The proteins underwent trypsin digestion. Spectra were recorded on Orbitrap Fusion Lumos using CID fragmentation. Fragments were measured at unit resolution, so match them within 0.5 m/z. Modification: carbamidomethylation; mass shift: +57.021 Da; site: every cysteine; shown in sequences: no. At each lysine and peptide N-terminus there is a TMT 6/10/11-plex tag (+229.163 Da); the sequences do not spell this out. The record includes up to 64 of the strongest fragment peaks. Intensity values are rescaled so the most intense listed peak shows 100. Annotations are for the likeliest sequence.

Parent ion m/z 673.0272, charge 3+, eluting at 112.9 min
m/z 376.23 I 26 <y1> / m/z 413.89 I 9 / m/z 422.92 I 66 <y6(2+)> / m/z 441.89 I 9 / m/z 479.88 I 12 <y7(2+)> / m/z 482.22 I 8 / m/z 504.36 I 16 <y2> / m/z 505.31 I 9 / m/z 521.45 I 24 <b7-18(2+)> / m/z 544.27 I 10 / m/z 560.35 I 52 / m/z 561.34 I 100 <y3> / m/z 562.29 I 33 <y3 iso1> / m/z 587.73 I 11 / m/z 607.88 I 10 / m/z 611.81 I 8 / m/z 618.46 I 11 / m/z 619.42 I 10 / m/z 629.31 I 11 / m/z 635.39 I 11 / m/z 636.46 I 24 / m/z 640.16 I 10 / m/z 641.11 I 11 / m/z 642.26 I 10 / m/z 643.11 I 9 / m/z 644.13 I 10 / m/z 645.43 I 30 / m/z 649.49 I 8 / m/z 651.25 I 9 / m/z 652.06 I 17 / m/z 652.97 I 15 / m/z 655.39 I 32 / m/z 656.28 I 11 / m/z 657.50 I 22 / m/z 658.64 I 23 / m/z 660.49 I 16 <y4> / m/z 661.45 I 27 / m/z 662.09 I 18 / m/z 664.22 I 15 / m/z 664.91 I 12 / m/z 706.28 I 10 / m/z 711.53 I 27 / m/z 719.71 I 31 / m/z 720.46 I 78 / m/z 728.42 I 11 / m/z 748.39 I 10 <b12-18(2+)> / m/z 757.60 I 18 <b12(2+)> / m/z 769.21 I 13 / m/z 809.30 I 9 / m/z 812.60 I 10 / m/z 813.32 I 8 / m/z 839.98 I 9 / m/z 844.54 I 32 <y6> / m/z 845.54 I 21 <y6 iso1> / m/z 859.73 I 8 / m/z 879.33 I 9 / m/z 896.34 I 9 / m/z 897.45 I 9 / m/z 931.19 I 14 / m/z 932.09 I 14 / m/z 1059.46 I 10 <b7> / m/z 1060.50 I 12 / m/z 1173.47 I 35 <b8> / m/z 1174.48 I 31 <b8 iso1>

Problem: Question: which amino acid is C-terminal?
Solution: That is lysine (K).

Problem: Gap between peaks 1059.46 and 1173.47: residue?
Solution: The step is 114.01; asparagine (N) has residue mass 114.04 and matches it.

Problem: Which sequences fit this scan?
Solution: {"SYLSESYNPSVGQK": "near certain, 99%"}

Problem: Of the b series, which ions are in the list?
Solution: b7, b8 and b12.